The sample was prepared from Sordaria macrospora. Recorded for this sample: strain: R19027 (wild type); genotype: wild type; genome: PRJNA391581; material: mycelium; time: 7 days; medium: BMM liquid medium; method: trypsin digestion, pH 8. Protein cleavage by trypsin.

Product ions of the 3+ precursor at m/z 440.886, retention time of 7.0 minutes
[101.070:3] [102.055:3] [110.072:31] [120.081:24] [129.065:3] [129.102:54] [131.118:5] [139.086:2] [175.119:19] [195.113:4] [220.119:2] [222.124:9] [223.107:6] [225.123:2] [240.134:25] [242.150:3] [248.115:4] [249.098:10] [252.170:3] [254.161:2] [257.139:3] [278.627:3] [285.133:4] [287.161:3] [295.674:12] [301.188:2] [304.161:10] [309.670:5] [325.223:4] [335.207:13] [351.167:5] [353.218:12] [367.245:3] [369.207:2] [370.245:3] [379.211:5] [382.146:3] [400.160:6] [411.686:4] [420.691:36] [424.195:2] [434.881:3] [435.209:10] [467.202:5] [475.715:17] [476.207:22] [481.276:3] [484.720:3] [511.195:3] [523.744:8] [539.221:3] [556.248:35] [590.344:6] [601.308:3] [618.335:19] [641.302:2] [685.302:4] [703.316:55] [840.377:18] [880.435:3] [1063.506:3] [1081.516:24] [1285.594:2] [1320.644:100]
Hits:
1. (-17.03)-QKLQHFDHER [99%]
Mods: cyclisation to pyroglutamate on the N-terminus
Chemical formula: C58H85N19O17
Intensity explained: 80%
Bond coverage: 8 of 9
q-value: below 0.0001
Species: Sordaria macrospora
Neutral mass: 1319.636 Da
Residues whose order the peaks leave open: Q1-K2
Matched peaks:
| m/z | ion |
|---|---|
| 101.07 | immonium Q |
| 102.06 | immonium E |
| 110.07 | immonium H |
| 120.08 | immonium F |
| 175.12 | y1 |
| 222.12 | b2-H2O |
| 223.11 | b2-NH3 |
| 240.13 | b2 |
| 242.15 | int. LQ |
| 257.14 | int. HF-CO |
| 278.63 | y4 2+ |
| 285.13 | int. HF |
| 304.16 | y2 |
| 309.67 | b5 2+ |
| 325.22 | a3 |
| 335.21 | b3-H2O |
| 353.22 | b3 |
| 370.25 | int. KLQ |
| 379.21 | int. LQH |
| 400.16 | int. HFD |
| 411.69 | y6-H2O 2+ |
| 420.69 | y6 2+ |
| 424.20 | y3-NH3 |
| 434.88 | p-H2O 3+ |
| 435.21 | p-NH3 3+ |
| 475.72 | y7-H2O 2+ |
| 476.21 | y7-NH3 2+ |
| 481.28 | b4 |
| 484.72 | y7 2+ |
| 539.22 | y4-NH3 |
| 556.25 | y4 |
| 590.34 | a5 |
| 601.31 | b5-NH3 |
| 618.34 | b5 |
| 685.30 | y5-H2O |
| 703.32 | y5 |
| 840.38 | y6 |
| 880.44 | b7 |
| 1063.51 | y8-H2O |
| 1081.52 | y8 |
| 1320.64 | p |